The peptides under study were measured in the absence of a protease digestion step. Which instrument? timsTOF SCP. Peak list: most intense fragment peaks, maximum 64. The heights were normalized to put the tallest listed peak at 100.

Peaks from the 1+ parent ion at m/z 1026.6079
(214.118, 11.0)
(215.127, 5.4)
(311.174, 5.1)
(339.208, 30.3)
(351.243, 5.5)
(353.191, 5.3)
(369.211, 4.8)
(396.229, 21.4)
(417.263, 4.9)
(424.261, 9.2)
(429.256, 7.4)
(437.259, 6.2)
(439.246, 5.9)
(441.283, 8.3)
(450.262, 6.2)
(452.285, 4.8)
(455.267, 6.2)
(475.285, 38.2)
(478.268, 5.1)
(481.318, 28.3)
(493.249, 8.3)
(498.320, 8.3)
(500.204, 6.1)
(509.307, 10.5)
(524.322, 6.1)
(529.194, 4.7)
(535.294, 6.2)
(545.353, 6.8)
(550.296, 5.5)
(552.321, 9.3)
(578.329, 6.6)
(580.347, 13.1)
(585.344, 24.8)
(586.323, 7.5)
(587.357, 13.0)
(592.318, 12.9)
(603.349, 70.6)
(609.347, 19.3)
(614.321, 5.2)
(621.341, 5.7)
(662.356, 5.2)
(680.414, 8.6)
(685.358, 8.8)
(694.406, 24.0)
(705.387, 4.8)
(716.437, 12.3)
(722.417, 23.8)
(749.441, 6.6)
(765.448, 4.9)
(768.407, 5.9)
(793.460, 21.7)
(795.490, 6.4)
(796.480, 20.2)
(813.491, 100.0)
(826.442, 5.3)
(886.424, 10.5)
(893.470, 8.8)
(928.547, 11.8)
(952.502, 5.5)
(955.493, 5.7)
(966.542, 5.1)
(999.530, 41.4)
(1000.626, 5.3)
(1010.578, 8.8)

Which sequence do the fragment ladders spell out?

Precursor record: m/z 1026.6079 | charge 1+ | neutral mass 1025.601 Da.

Start at 19.018 (water plus a proton) and follow the y series from the C-terminus:
y 475.285: +456.267 = unidentified residues
y 603.349: +128.064 = Q
y 716.437: +113.088 = L/I
y 813.491: +97.054 = P
Between the last y ion and the whole peptide (MH+): 213.12 = tentatively G + R, or N + V, order unknown

b-ion ladder, read starting at the N-terminus, from a single proton (1.007):
b2 214.118: +213.111 = tentatively G + R, or N + V, order unknown
b3 311.174: +97.056 = P
b4 424.261: +113.087 = L/I
b5 552.321: +128.060 = Q
b6 609.347: +57.026 = G
b7 722.417: +113.070 = L/I
b8 793.460: +71.043 = A
Between the last b ion and the whole peptide (MH+ - H2O): 215.14 = tentatively K + S, order unknown

Combined: <213.111>PLQGLA<215.14>. These steps give only the mass of each gap. Read L as L or I.

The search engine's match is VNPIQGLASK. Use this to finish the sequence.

- VN: calculated 213.111, observed 213.111
- SK: calculated 215.127, observed 215.14
The peptide's calculated mass is 1025.587 Da.

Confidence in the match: 0.99
Peak assignments:
214.118  b2
311.174  b3
339.208  int(PIQ)
396.229  int(PIQG)
424.261  b4
475.285  y5
509.307  int(PIQGL)
524.322  a5
535.294  b5-NH3
552.321  b5
580.347  int(PIQGLA)
585.344  y6-H2O
586.323  y6-NH3
592.318  b6-NH3
603.349  y6
609.347  b6
705.387  b7-NH3
716.437  y7
722.417  b7
793.460  b8
795.490  y8-H2O
796.480  y8-NH3
813.491  y8